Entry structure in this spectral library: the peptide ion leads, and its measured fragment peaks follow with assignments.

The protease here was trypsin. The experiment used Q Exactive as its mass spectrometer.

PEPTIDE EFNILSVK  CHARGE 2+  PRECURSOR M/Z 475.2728
(120.081,100) "immonium F",(231.114,77),(333.215,47) "y3",
(147.113,46) "y1",(446.299,38) "y4",(133.061,37),
(249.124,34) "a2",(373.151,33) "b3-18",(326.172,27),
(200.140,25) "int NI-28",(130.087,24) "y1-17",(129.103,23) "y1-18",
(259.109,23) "b2-18",(197.129,19),(169.134,19),
(246.182,17) "y2",(228.135,16) "int NI",(186.092,14),
(159.113,14),(102.056,12) "a1",(405.199,11),
(673.423,11) "y6",(473.242,10),(559.383,10) "y5",
(201.124,9) "int LS",(183.113,9) "int LS-18",(262.119,8) "int FN",
(328.128,7),(441.214,7),(204.103,7),
(277.120,6) "b2",(296.198,6),(656.399,5) "y6-17",
(410.241,5),(341.220,5) "int NIL",(282.181,4),
(136.076,4),(140.071,4),(453.343,4),
(155.118,4)
Confidence in the match: firm, 99%